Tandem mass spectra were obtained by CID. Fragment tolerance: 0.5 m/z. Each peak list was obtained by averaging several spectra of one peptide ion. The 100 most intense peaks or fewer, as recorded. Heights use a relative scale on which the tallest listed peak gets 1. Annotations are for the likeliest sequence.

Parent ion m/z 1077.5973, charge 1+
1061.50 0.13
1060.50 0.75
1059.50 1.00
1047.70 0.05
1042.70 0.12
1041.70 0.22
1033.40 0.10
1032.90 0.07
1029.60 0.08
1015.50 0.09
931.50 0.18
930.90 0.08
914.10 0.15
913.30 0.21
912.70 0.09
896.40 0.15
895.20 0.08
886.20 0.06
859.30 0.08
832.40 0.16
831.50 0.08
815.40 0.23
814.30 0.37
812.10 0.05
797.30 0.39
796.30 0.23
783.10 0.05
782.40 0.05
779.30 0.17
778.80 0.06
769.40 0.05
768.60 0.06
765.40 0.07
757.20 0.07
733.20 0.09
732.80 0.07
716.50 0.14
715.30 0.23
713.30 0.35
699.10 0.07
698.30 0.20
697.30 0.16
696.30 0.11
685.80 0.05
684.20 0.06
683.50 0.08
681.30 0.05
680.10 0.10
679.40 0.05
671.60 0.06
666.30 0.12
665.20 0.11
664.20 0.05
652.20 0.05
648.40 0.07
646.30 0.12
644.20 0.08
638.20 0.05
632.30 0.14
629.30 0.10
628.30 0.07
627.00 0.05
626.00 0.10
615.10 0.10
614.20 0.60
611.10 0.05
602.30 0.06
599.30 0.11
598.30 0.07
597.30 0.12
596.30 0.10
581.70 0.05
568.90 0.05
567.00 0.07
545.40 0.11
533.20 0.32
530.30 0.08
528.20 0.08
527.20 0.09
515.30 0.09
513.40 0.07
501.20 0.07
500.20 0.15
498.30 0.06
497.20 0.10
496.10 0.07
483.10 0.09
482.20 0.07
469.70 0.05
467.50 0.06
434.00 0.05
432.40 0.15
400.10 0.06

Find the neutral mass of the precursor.
Mass (neutral) 1076.590 Da, computed as (m/z − 1.00728) × 1.

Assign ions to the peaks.
1059.50 → precursor-H2O+
814.30 → b8-H2O+
533.20 → y5+
815.40 → b8-H2O+ isotope
715.30 → b7-H2O+
931.50 → b9+
832.40 → b8+
432.40 → y4+
632.30 → y6+
646.30 → b6+
545.40 → b5+
733.20 → b7+
527.20 → b5-H2O+
515.30 → y5-H2O+

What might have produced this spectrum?
MSNLVTSVVK (secure)

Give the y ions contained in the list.
y4, y5 and y6.

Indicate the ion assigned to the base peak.
The signal at m/z 1059.50 is annotated precursor-H2O+: the whole peptide after loss of water.

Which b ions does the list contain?
b5, b6, b7, b8 and b9.

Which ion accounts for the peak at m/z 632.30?
The ion y6+ accounts for m/z 632.30: the last 6 residues (VTSVVK), charge 1+.